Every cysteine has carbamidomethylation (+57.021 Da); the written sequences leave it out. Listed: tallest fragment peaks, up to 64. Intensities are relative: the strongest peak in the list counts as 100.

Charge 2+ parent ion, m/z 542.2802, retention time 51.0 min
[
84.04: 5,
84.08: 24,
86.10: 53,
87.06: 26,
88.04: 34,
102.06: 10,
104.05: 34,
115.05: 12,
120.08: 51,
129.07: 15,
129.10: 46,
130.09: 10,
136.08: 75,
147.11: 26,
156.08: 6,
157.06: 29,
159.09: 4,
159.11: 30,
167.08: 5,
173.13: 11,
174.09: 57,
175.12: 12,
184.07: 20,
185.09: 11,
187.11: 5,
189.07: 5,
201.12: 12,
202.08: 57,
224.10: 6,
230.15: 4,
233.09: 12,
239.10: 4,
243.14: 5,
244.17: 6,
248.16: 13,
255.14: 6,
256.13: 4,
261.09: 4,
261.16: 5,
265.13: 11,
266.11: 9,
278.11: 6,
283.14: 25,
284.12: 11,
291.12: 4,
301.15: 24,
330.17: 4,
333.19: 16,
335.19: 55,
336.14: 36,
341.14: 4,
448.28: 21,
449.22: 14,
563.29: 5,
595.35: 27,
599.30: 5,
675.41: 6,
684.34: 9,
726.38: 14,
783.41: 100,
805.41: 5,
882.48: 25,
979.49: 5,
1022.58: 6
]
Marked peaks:
y1 +K	147.11
y2 +T	248.16
y3 +S	335.19
y4 +I	448.28
y5 +F	595.35
y6 +M	726.38
y7 +G	783.41
y8 +V	882.48
b2 +NS	202.08
b3 +V	301.15
y1-H2O	129.10
y1-NH3	130.09
y2-H2O	230.15
b2-H2O	184.07
b3-H2O	283.14
b3-NH3	284.12
b4-NH3	341.14
a1	87.06
a2	174.09
int SV-CO	159.11
int IS-CO	173.13
int SV	187.11
int GM	189.07
int IS	201.12
int FI	261.16
int GMF	336.14
int GMFI	449.22
imm. K-NH3	84.08
imm. L/I	86.10
imm. M	104.05
imm. F	120.08
Top candidate: NSVGMFISTK, very strong, 99%
PTMs: none
Theoretical neutral mass: 1082.5430 Da
Matched intensity: 70%
Bond coverage: 8 of 9
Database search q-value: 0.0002
Observed mass: 1082.546 Da

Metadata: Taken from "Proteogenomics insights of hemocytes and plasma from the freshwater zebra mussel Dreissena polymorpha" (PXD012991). Organism(s): Dreissena polymorpha. Peptides were generated by digestion with trypsin. The instrument was Q Exactive.